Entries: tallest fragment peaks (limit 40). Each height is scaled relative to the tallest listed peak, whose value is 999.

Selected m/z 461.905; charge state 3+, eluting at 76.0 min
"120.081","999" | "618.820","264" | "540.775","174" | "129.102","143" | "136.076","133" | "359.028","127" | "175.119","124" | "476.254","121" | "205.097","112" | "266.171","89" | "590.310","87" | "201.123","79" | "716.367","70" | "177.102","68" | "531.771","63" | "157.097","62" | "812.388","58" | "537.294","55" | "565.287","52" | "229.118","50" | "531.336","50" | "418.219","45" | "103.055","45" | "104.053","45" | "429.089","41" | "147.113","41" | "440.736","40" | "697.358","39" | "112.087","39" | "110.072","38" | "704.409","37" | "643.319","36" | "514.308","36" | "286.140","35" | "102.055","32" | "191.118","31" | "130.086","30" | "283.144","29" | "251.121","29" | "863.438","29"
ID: FGVEAFSDSLRR
Certainty: 0.99
PTMs: none
Elemental formula: C61H94N18O19
Theoretical neutral mass: 1382.6943 Da
Explained intensity: 75%
Cleavages seen: 7 of 11
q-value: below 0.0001
Organism: Dicentrarchus labrax
Ion assignments: 175.119 [y1]; 531.336 [y4]; 266.171 [y4(2+)]; 440.736 [y7(2+)]; 476.254 [y8(2+)]; 540.775 [y9(2+)]; 590.310 [y10(2+)]; 618.820 [y11(2+)]; 205.097 [b2]; 514.308 [y4-NH3]; 716.367 [y6-NH3]; 863.438 [y7-NH3]; 531.771 [y9-H2O(2+)]; 177.102 [a2]; 129.102 [int GV-CO]; 157.097 [int GV]; 201.123 [int SL]; 229.118 [int VE]; 286.140 [int GVE]; 102.055 [Imm-E]; 112.087 [Imm-R-NH3]; 120.081 [Imm-F]

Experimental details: Species sampled: Dicentrarchus labrax. The sample: material: liver; time: 85 days of feeding. The sample was digested using trypsin. Measured on Q Exactive.